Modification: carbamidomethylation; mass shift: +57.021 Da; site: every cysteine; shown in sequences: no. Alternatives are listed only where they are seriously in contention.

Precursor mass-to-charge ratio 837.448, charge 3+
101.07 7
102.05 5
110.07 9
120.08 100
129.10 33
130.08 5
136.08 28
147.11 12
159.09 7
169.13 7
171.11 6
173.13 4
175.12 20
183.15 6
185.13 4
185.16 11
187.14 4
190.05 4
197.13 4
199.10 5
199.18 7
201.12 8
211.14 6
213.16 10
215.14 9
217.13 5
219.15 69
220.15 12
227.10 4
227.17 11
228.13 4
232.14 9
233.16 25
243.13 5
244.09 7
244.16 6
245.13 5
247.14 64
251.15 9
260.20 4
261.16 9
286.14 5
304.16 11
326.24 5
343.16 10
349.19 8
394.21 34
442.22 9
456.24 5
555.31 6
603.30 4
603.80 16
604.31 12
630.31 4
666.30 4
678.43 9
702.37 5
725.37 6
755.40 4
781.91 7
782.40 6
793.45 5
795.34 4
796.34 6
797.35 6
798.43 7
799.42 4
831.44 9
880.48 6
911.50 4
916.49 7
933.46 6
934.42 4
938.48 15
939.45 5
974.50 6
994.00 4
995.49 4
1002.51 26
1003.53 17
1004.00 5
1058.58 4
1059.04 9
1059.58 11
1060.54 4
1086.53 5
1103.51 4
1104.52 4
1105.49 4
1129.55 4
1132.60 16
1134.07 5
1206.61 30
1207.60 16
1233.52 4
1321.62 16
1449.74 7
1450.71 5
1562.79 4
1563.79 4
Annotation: Imm-F at 120.08 | Imm-Y at 136.08 | internal IG at 171.11 | y1 at 175.12 | internal VL-CO at 185.16 | internal VL at 213.16 | a2 at 219.15 | a2+i at 220.15 | internal FI-CO at 233.16 | internal GDA at 244.09 | b2 at 247.14 | internal FI at 261.16 | internal IGD at 286.14 | internal GDAV at 343.16 | b3 at 394.21 | y10(2+) at 603.80 | y5 at 678.43 | y12(2+) at 725.37 | y20(3+) at 755.40 | y13(2+) at 781.91 | y6 at 793.45 | y14(2+) at 831.44 | y7 at 880.48 | y16(2+) at 916.49 | y18-NH3(2+) at 994.00 | y18(2+) at 1002.51 | y19(2+) at 1059.04 | y20(2+) at 1132.60 | y10 at 1206.61 | y11 at 1321.62 | y12 at 1449.74 | y13 at 1562.79 | y13+i at 1563.79
Best match: FVFIGDAVVLKDPNDSDKYLVR - 0.99
Molecular formula: C116H180N28O34 | Monoisotopic mass: 2509.3217 Da | Intensity explained: 57% | Cleavages seen: 13 of 21 | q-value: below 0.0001 | Observed mass: 2509.322 Da

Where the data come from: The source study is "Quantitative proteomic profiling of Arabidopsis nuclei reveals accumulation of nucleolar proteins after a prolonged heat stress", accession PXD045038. Sampled organism(s): Arabidopsis thaliana. Conditions of this sample: strain: Col-0; material: seedling nuclei; time: 15-day-old seedlings; medium: MS medium with 1% sucrose; extract: nuclear protein extract. The proteins underwent trypsin digestion. Acquisition was done on Q Exactive Plus.